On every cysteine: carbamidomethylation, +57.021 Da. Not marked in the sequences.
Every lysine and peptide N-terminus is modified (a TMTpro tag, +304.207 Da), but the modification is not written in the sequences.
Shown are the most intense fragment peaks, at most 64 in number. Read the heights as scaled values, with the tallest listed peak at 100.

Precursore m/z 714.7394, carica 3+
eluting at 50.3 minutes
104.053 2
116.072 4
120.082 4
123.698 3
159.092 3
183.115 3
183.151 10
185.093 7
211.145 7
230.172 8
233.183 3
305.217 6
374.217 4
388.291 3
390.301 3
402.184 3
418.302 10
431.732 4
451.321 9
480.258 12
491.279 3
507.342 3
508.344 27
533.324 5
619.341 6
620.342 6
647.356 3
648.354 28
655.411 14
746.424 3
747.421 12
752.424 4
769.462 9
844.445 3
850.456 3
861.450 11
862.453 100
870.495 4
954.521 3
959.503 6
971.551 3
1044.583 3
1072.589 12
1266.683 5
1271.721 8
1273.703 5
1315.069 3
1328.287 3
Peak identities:
120.082	imm(F)
183.151	internal-PL-CO
211.145	internal-PL
305.217	whole tag
390.301	a1
418.302	b1
451.321	y1
508.344	y2
533.324	b2
648.354	b3
655.411	y3
747.421	b4
752.424	y4-NH3
769.462	y4
844.445	b5-H2O
862.453	b5
870.495	y5
954.521	y6-NH3
959.503	b6
971.551	y6
1072.589	b7
Interpretation: LDDVDPLVTTNFGK (confidence 0.99)
Modified residues: only the fixed ones; Formula: C84[13C]14H158N18[15N]4O30; Theoretical neutral mass: 2141.1865 Da; Precursor error: +4.6 ppm; Matched intensity: 69%; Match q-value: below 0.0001; Protein match: Neuroligin-1 (Nlgn1, Q99K10); Position in protein: 48-61; Protein's organism: Mus musculus; Residues whose order the peaks leave open: none

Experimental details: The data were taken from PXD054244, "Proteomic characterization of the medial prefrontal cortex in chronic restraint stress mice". Source species: Mus musculus. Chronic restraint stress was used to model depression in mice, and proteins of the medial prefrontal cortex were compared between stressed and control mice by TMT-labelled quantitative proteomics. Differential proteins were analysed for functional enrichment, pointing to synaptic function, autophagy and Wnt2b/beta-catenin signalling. The sample: material: medial prefrontal cortex. Digested with trypsin. Spectra were acquired on Orbitrap Fusion Lumos.